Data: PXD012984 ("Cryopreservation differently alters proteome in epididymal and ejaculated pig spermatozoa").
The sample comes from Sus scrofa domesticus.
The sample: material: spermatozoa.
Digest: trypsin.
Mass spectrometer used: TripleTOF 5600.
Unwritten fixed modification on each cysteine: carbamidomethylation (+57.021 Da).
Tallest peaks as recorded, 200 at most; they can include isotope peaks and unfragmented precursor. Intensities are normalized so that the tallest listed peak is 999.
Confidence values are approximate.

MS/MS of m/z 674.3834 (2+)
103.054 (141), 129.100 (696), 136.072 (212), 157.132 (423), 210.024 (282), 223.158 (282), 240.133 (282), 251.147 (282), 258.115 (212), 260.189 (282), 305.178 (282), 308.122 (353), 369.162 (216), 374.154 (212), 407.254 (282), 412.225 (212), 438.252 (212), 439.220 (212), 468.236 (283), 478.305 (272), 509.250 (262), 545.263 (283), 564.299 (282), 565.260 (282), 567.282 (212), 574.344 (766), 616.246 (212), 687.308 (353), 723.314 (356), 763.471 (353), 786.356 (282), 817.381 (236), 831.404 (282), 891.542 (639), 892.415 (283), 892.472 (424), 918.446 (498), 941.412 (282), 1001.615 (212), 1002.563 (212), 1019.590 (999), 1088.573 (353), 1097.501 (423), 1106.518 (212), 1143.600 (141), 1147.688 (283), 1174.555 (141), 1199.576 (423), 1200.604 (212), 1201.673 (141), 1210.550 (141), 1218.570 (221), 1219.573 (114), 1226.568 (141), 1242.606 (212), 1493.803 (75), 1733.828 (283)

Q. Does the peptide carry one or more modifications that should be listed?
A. No, none.

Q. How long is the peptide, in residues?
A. Residue count: 12.

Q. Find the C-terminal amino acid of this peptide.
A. Lysine (K).

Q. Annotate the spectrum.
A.
478.305	y4
567.282	b5-18
574.344	y10^2
763.471	y7
891.542	y8
1002.563	y9-17
1019.590	y9
1088.573	b10
1147.688	y10
1201.673	b11

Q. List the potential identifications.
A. AEKQQATIAFLK
Reliability: 0.99